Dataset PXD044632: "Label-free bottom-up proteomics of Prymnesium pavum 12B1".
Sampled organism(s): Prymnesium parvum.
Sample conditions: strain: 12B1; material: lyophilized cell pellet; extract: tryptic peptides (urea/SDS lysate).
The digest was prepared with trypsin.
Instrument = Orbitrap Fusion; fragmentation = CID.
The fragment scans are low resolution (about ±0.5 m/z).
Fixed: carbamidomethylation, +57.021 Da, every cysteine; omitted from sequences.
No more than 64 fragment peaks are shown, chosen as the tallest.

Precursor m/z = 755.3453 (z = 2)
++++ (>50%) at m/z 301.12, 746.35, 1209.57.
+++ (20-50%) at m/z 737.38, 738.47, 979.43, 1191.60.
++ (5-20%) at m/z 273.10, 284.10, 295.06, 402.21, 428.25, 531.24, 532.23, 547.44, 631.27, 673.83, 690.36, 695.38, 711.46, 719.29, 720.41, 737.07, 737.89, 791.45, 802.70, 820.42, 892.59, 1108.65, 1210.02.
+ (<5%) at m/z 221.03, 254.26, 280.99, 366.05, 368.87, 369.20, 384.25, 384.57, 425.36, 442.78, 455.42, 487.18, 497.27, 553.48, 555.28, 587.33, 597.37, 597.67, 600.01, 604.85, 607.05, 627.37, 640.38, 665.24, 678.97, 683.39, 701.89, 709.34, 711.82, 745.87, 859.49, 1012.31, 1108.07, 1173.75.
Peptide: YHTESTTGTNVGSR (99%)
Molecular formula: C61H96N20O25 | Share of listed intensity explained: 60% | Backbone bonds with an ion: 7 of 13 | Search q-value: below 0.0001 | Protein's organism: Prymnesium parvum | Observed mass: 1508.676 Da | Order not shown by the fragments: G8-R14
Peak identities: y7 690.36, y8 791.45, y9 892.59, y10 979.43, y11 1108.65, y12 1209.57, y13^2+ 673.83, b2 301.12, b3 402.21, b4 531.24, b6 719.29, b7 820.42, b2-17 284.10, b3-18 384.25, b8-18 859.49, a2 273.10, b11 or y12-18 1191.60, precursor-18^2+ 746.35, b6 iso1 720.41